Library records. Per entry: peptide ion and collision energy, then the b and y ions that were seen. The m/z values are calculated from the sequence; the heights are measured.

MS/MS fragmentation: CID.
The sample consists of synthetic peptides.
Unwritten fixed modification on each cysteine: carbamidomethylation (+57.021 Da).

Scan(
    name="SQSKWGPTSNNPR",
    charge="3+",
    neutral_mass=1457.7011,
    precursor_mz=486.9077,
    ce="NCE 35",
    peakList={
    216.098: (140, "b2"),
    272.172: (20, "y2"),
    386.215: (20, "y3"),
    393.199: (40, "y7++"),
    421.709: (10, "y8++"),
    436.717: (10, "b8++"),
    500.258: (20, "y4"),
    514.749: (20, "y9++"),
    578.797: (50, "y10++"),
    587.290: (40, "y5"),
    622.313: (1000, "y11++"),
    674.326: (20, "b6"),
    688.337: (20, "y6")
}
)

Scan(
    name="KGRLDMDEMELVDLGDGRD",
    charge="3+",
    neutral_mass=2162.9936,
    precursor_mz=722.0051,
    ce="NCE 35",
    peakList={
    290.146: (50, "y2"),
    347.167: (250, "y3"),
    408.705: (300, "b7++"),
    462.194: (150, "y4"),
    473.227: (100, "b8++"),
    519.216: (700, "y5"),
    538.747: (100, "b9++"),
    570.336: (100, "b5"),
    603.268: (400, "b10++"),
    632.300: (500, "y6"),
    659.810: (950, "b11++"),
    674.806: (50, "y12++"),
    701.376: (200, "b6"),
    709.344: (1000, "b12++"),
    747.327: (1000, "y7"),
    766.858: (650, "b13++"),
    816.403: (100, "b7"),
    823.400: (900, "b14++"),
    846.395: (450, "y8"),
    851.911: (200, "b15++"),
    909.424: (350, "b16++"),
    937.935: (100, "b17++"),
    945.446: (100, "b8"),
    959.479: (400, "y9"),
    1015.985: (100, "b18++"),
    1018.457: (300, "y18++"),
    1088.522: (100, "y10")
}
)

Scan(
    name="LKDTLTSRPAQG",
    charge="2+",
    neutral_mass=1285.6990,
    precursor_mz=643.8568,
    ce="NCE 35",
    peakList={
    204.098: (20, "y2"),
    242.186: (130, "b2"),
    357.213: (140, "b3"),
    372.188: (190, "y4"),
    415.230: (20, "y8++"),
    458.261: (110, "b4"),
    465.754: (10, "y9++"),
    506.793: (60, "b9++"),
    523.267: (20, "y10++"),
    528.289: (170, "y5"),
    542.311: (50, "b10++"),
    571.345: (330, "b5"),
    587.315: (360, "y11++"),
    606.341: (330, "b11++"),
    615.321: (460, "y6"),
    672.393: (120, "b6"),
    716.369: (1000, "y7"),
    759.425: (80, "b7"),
    829.453: (300, "y8"),
    915.526: (520, "b8"),
    930.500: (330, "y9"),
    1045.527: (880, "y10"),
    1083.616: (60, "b10")
}
)

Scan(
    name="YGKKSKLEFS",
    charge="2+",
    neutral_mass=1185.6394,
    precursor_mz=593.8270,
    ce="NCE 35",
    peakList={
    221.092: (20, "b2"),
    253.118: (120, "y2"),
    346.708: (20, "b6++"),
    349.187: (60, "b3"),
    382.161: (10, "y3"),
    419.737: (30, "y7++"),
    467.771: (320, "b8++"),
    477.282: (110, "b4"),
    483.785: (220, "y8++"),
    495.245: (40, "y4"),
    512.295: (230, "y9++"),
    541.306: (1000, "b9++"),
    564.314: (40, "b5"),
    623.340: (50, "y5"),
    692.409: (80, "b6"),
    710.372: (200, "y6"),
    805.493: (120, "b7"),
    838.467: (260, "y7"),
    934.536: (210, "b8"),
    966.562: (10, "y8"),
    1023.583: (20, "y9")
}
)

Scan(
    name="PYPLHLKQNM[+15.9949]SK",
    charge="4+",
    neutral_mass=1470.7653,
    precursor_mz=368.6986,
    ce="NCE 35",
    peakList={
    147.113: (14, "y1"),
    234.145: (100, "y2"),
    251.130: (14, "y6+++"),
    261.123: (171, "b2"),
    288.825: (43, "y7+++"),
    304.663: (157, "b5++"),
    312.145: (14, "y5++"),
    334.511: (86, "y8+++"),
    358.176: (43, "b3"),
    361.205: (43, "b6++"),
    376.192: (43, "y6++"),
    381.180: (29, "y3"),
    404.557: (1000, "y10+++"),
    413.550: (29, "b10+++"),
    425.253: (29, "b7++"),
    432.734: (386, "y7++"),
    442.561: (71, "b11+++"),
    458.911: (514, "y11+++"),
    471.260: (86, "b4"),
    489.282: (29, "b8++"),
    495.223: (43, "y4"),
    501.263: (200, "y8++"),
    557.805: (86, "y9++"),
    606.332: (143, "y10++"),
    608.319: (29, "b5"),
    623.282: (43, "y5")
}
)

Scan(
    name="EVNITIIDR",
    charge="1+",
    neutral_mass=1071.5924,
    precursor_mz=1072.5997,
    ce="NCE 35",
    peakList={
    343.161: (60, "b3"),
    403.230: (40, "y3"),
    456.245: (90, "b4"),
    516.314: (90, "y4"),
    557.293: (130, "b5"),
    617.362: (140, "y5"),
    670.377: (150, "b6"),
    730.446: (160, "y6"),
    783.461: (70, "b7"),
    844.489: (80, "y7"),
    898.488: (30, "b8"),
    943.557: (1000, "y8")
}
)

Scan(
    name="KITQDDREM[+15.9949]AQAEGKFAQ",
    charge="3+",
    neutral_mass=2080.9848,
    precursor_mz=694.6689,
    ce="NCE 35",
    peakList={
    218.114: (16, "y2"),
    242.186: (32, "b2"),
    343.234: (32, "b3"),
    365.182: (32, "y3"),
    429.227: (16, "b7++"),
    439.722: (81, "y8++"),
    471.293: (32, "b4"),
    493.277: (48, "y4"),
    548.758: (81, "y10++"),
    550.298: (161, "y5"),
    567.266: (226, "b9++"),
    586.320: (210, "b5"),
    602.785: (177, "b10++"),
    613.280: (194, "y11++"),
    666.814: (436, "b11++"),
    679.341: (274, "y6"),
    701.346: (81, "b6"),
    702.333: (129, "b12++"),
    748.844: (258, "y13++"),
    750.378: (161, "y7"),
    766.854: (468, "b13++"),
    795.365: (355, "b14++"),
    806.357: (194, "y14++"),
    857.448: (48, "b7"),
    859.412: (548, "b15++"),
    870.386: (129, "y15++"),
    878.437: (81, "y8"),
    920.910: (1000, "y16++"),
    932.947: (97, "b16++"),
    949.474: (97, "y9"),
    968.465: (807, "b17++"),
    977.452: (629, "y17++"),
    986.490: (32, "b8"),
    1096.509: (65, "y10"),
    1133.526: (32, "b9"),
    1204.563: (81, "b10"),
    1225.552: (16, "y11")
}
)

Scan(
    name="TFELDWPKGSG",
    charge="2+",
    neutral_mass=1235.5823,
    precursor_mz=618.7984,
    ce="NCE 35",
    peakList={
    220.093: (10, "y3"),
    249.123: (310, "b2"),
    348.188: (90, "y4"),
    373.677: (10, "y7++"),
    378.166: (330, "b3"),
    430.219: (20, "y8++"),
    445.241: (1000, "y5"),
    491.250: (260, "b4"),
    494.740: (110, "y9++"),
    509.256: (20, "b8++"),
    537.766: (50, "b9++"),
    568.275: (70, "y10++"),
    581.282: (640, "b10++"),
    606.277: (320, "b5"),
    631.320: (600, "y6"),
    746.347: (790, "y7"),
    792.356: (530, "b6"),
    859.431: (570, "y8"),
    889.409: (50, "b7"),
    988.473: (780, "y9"),
    1017.504: (40, "b8"),
    1074.526: (50, "b9")
}
)

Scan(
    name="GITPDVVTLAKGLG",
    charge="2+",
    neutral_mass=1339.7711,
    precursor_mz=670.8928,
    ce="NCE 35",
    peakList={
    246.145: (10, "y3"),
    272.160: (90, "b3"),
    374.240: (130, "y4"),
    445.277: (140, "y5"),
    484.240: (20, "b5"),
    535.316: (1000, "y11++"),
    548.324: (40, "b11++"),
    558.361: (70, "y6"),
    576.835: (60, "b12++"),
    583.309: (140, "b6"),
    585.840: (670, "y12++"),
    633.377: (510, "b13++"),
    642.382: (50, "y13++"),
    659.409: (180, "y7"),
    682.377: (70, "b7"),
    758.477: (210, "y8"),
    783.425: (60, "b8"),
    857.545: (50, "y9"),
    896.509: (120, "b9"),
    967.546: (110, "b10"),
    972.572: (20, "y10"),
    1069.625: (450, "y11"),
    1095.641: (70, "b11"),
    1152.662: (60, "b12"),
    1170.673: (80, "y12")
}
)

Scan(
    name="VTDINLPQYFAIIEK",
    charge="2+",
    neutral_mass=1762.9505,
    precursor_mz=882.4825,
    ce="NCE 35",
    peakList={
    276.155: (20, "y2"),
    316.150: (20, "b3"),
    389.239: (80, "y3"),
    429.234: (40, "b4"),
    502.324: (30, "y4"),
    543.277: (50, "b5"),
    573.361: (40, "y5"),
    611.348: (40, "y10++"),
    656.361: (220, "b6"),
    720.429: (60, "y6"),
    782.424: (20, "y13++"),
    832.948: (30, "y14++"),
    1011.551: (10, "y8"),
    1044.536: (30, "b9"),
    1108.604: (1000, "y9"),
    1191.604: (30, "b10"),
    1221.688: (120, "y10"),
    1262.642: (40, "b11"),
    1335.731: (180, "y11"),
    1375.726: (130, "b12"),
    1448.815: (10, "y12"),
    1488.810: (80, "b13"),
    1563.842: (10, "y13"),
    1617.852: (30, "b14")
}
)

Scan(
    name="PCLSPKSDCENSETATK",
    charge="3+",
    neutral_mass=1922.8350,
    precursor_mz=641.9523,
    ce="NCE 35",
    peakList={
    248.160: (42, "y2"),
    258.091: (194, "b2"),
    319.198: (42, "y3"),
    371.175: (111, "b3"),
    385.697: (28, "b7++"),
    420.245: (97, "y4"),
    440.206: (42, "y8++"),
    443.210: (167, "b8++"),
    458.207: (153, "b4"),
    520.222: (111, "y9++"),
    523.226: (28, "b9++"),
    549.288: (97, "y5"),
    555.260: (111, "b5"),
    577.735: (42, "y10++"),
    587.747: (139, "b10++"),
    621.251: (306, "y11++"),
    636.320: (153, "y6"),
    683.354: (83, "b6"),
    685.299: (69, "y12++"),
    688.284: (28, "b12++"),
    733.825: (569, "y13++"),
    750.363: (153, "y7"),
    752.806: (42, "b13++"),
    770.387: (28, "b7"),
    777.341: (611, "y14++"),
    803.330: (56, "b14++"),
    833.883: (1000, "y15++"),
    838.848: (69, "b15++"),
    879.405: (97, "y8"),
    885.413: (56, "b8"),
    889.372: (56, "b16++"),
    913.898: (694, "y16++"),
    1039.436: (139, "y9"),
    1154.463: (28, "y10"),
    1241.495: (56, "y11")
}
)